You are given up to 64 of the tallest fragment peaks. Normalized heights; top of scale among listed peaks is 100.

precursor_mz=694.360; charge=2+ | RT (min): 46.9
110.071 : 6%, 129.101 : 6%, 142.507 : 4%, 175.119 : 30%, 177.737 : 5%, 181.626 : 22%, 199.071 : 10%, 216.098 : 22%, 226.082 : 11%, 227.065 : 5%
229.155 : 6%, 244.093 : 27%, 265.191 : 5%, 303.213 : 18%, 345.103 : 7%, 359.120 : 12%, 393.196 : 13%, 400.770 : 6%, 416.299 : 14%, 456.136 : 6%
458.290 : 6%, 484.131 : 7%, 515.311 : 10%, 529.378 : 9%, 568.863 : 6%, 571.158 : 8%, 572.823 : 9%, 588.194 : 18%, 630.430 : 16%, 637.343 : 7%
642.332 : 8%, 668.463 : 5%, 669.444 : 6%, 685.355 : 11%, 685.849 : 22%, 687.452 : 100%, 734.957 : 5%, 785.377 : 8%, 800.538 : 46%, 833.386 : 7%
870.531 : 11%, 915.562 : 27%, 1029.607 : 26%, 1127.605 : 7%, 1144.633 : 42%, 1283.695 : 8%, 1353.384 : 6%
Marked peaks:
175.119  y1 +R
303.213  y2 +K
416.299  y3 +I
529.378  y4 +I
630.430  y5 +T
687.452  y6 +G
800.538  y7 +I
400.770  y7++
915.562  y8 +D
458.290  y8++
1029.607  y9 +N
515.311  y9++
1144.633  y10 +D
572.823  y10++
637.343  y11++ +E
244.093  b2 +NE
359.120  b3 +D
588.194  b5 +ND
669.444  y6-H2O
1127.605  y10-NH3
226.082  b2-H2O
227.065  b2-NH3
456.136  b4-NH3
571.158  b5-NH3
216.098  a2
685.355  precursor-H2O++
685.849  precursor-NH3++
345.103  internal DND
Possible sequences:
1. NEDNDIGTIIKR 0.99
Molecular formula: C57H98N18O22
Theoretical neutral mass: 1386.7103 Da
Intensity explained: 78%
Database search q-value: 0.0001
Protein's organism: Arabidopsis thaliana
Observed mass: 1386.705 Da
Cleavage: one end was not made by the enzyme

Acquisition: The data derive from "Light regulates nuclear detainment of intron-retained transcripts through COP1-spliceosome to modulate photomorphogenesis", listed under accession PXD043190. Species: Arabidopsis thaliana. Experimental condition: genotype: DCS1 overexpression (YFP tag); treatment: immunoprecipitation bait DCS1 (YFP tag). Digestion was done with trypsin. MS/MS on Orbitrap Fusion, fragmentation by HCD.